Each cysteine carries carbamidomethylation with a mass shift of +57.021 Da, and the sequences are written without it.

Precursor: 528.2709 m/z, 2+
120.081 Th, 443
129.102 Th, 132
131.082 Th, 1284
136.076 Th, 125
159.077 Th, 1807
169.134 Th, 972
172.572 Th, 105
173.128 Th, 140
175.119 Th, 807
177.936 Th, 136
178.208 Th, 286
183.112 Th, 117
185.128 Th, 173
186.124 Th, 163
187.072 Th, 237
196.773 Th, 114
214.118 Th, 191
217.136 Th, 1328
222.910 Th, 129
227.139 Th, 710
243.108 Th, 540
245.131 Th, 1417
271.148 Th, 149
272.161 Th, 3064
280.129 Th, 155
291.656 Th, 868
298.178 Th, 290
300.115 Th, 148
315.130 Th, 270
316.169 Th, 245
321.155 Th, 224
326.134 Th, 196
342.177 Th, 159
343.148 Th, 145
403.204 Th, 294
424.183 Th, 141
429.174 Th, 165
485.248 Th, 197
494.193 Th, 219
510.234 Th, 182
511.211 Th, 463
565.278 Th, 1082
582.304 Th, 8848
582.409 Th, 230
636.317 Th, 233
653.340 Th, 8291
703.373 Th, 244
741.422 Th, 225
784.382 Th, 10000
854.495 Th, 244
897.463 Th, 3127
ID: SALMAPFYR (secure, 99%)
Modified residues: none
Elemental formula: C49H74N12O12S
Monoisotopic mass: 1054.5270 Da
Precursor mass error: +0.2 ppm
Intensity explained: 85%
Bond coverage: 6 of 8
Stretches of unproven order: S1-A2, F7-Y8
Identified fragments: y6 784.382; y4 582.304; y5 653.340; y7 897.463; b3 272.161; b2 159.077; internal-LM 245.131; internal-LM-CO 217.136; a2 131.082; y4-NH3 565.278; y4^2 291.656; y1 175.119; Imm-F 120.081; b4 403.204; internal-ALM 316.169; y5-NH3 636.317; y2-NH3 321.155; y3 485.248; internal-AL 185.128; Imm-Y 136.076

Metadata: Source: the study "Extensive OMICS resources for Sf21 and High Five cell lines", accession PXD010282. Organisms in this study: Spodoptera frugiperda and Trichoplusia ni. Sample details: strain: High Five; material: cells; extract: tryptic peptides, high pH reversed-phase prefractionated; method: MaxQuant Andromeda peak list, HCD FTMS. Enzyme: trypsin. Note that fragments of known charge are reported as if singly charged.